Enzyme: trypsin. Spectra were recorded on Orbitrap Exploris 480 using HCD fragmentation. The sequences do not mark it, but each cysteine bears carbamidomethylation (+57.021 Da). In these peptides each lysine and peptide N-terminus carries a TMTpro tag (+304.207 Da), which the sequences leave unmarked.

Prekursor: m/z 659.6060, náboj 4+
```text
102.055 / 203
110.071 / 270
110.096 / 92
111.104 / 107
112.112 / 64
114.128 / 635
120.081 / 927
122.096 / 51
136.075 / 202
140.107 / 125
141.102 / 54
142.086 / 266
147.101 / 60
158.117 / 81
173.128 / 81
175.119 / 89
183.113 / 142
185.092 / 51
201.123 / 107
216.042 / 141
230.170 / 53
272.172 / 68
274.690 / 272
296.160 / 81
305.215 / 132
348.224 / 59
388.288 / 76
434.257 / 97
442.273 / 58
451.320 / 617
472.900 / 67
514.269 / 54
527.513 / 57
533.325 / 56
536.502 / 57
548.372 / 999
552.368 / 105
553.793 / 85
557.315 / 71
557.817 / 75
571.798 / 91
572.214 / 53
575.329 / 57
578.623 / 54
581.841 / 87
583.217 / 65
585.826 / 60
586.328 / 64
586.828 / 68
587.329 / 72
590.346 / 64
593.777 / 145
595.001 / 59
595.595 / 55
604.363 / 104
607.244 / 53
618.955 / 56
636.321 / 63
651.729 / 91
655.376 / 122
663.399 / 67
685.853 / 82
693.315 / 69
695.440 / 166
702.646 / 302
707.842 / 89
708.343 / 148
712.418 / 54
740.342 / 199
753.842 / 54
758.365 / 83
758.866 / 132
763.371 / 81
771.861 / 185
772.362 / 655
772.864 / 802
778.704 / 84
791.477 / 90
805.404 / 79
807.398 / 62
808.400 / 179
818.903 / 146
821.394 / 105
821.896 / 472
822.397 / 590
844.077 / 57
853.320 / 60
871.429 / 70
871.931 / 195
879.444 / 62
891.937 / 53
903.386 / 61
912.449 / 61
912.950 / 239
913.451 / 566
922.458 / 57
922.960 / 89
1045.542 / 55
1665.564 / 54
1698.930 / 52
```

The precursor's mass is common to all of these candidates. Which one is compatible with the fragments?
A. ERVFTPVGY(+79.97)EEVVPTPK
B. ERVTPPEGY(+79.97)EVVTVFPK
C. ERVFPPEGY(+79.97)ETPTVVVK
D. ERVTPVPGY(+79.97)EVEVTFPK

Choice B, ERVTPPEGY(+79.97)EVVTVFPK. Matches among the b and y ions: 5 for A, 10 for B, 3 for C and 7 for D.

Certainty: confident, 98%
Ion assignments: y2 at 548.372 | imm. F at 120.081 | y1 at 451.320 | y2^2 at 274.690 | imm. E at 102.055 | imm. Y at 136.075 | b10^2 at 771.861 | y3 at 695.440 | imm. Y(ph) at 216.042 | cleaved tag at 305.215 | b11^2 at 821.394 | b1 at 434.257 | int TPP at 296.160 | b7^2 M+1 at 557.817 | b8^2 M+3 at 587.329 | b7^2 at 557.315 | b8^2 M+2 at 586.828 | b8^2 M+1 at 586.328 | b13-18^2 at 912.449 | b8^2 at 585.826 | y3^2 at 348.224